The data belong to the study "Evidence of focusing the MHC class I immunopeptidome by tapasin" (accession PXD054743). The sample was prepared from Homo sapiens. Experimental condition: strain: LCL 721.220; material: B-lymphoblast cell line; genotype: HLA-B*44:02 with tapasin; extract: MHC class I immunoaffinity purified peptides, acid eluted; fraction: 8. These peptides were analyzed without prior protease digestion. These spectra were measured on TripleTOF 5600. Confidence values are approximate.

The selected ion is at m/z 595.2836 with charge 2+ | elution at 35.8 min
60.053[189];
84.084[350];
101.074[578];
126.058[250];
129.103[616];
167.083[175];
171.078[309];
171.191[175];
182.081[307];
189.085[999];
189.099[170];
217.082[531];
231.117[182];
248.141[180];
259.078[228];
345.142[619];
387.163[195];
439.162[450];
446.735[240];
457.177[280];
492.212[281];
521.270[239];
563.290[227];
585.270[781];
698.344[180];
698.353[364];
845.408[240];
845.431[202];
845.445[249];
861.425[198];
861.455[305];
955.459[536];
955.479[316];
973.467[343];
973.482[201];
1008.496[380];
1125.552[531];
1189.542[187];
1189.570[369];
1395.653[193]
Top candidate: SEQFLKQM(+15.99)Y
Estimated confidence: 0.99
Could also be: -
Chemical formula: C53H80N12O17S; Calculated mass: 1188.5485 Da; Intensity explained: 41%; Cleavages seen: 7 of 8; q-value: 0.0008; Protein match: Intermembrane lipid transfer protein VPS13C (VPS13C, Q709C8); Location: 3406-3414
Peak annotations: 182.081 -> y1; 189.085 -> a2; 217.082 -> b2; 345.142 -> b3; 457.177 -> y3; 492.212 -> b4; 521.270 -> y4-CH4SO; 585.270 -> y4; 698.353 -> y5; 845.431 -> y6; 861.455 -> b7; 973.482 -> y7; 1008.496 -> b8